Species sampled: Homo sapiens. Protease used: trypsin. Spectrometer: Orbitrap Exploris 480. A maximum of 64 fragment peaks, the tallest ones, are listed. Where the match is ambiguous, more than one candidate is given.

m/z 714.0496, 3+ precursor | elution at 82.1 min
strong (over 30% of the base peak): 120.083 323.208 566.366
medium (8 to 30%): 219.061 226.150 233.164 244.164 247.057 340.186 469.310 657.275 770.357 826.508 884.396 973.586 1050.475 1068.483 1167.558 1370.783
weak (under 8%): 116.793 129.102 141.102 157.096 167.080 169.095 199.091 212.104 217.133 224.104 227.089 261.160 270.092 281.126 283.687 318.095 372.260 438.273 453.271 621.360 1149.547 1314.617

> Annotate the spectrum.
244.164: y(2) +PK, 372.260: y(3) +K, 469.310: y(4) +P, 566.366: y(5) +P, 283.687: y(5)^2+, 826.508: y(7) +LF, 973.586: y(8) +F, 1370.783: y(13), 247.057: b(2) +C(mmts)P, 318.095: b(3) +A, 657.275: b(6) +PEL, 770.357: b(7) +L, 884.396: b(9) +GG, 1068.483: b(11) +PS, 1167.558: b(12) +V, 1314.617: b(13) +F, 129.102: y(1)-H2O, 1050.475: b(11)-H2O, 1149.547: b(12)-H2O, 219.061: a(2), 212.104: internal GGP, 233.164: internal FL-CO, 261.160: internal FL, 323.208: internal PPK, 340.186: internal PEL, 453.271: internal PELL, 621.360: internal PAPELL, 120.083: immonium F

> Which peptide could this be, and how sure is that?
C(mmts)PAPELLGGPSVFLFPPKPK - firm

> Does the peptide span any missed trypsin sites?
No site was missed.